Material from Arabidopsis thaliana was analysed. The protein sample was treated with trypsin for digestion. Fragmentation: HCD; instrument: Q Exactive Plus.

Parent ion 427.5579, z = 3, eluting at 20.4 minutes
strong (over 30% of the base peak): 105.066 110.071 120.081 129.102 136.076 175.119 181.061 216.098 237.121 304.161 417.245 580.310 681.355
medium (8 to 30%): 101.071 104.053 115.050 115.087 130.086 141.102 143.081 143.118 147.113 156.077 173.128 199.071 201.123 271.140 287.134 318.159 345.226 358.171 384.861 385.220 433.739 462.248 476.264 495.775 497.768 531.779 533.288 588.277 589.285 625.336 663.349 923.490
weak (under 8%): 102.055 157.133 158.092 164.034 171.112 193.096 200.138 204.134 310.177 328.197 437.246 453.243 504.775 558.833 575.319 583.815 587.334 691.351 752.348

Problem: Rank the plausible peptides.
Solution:
1. SQAAK(gg)TYLER, 99%

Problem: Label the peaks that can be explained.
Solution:
- y1, 175.119
- y2, 304.161
- y3, 417.245
- y4, 580.310
- y5, 681.355
- y6, 923.490
- y6++, 462.248
- y7++, 497.768
- y8++, 533.288
- b2, 216.098
- b3, 287.134
- b4, 358.171
- y1-NH3, 158.092
- y5-H2O, 663.349
- y6-H2O++, 453.243
- b2-NH3, 199.071
- internal AA-CO, 115.087
- internal AA, 143.081
- internal QAA, 271.140
- internal AAK(gg), 385.220
- imm Q, 101.071
- imm E, 102.055
- imm Y, 136.076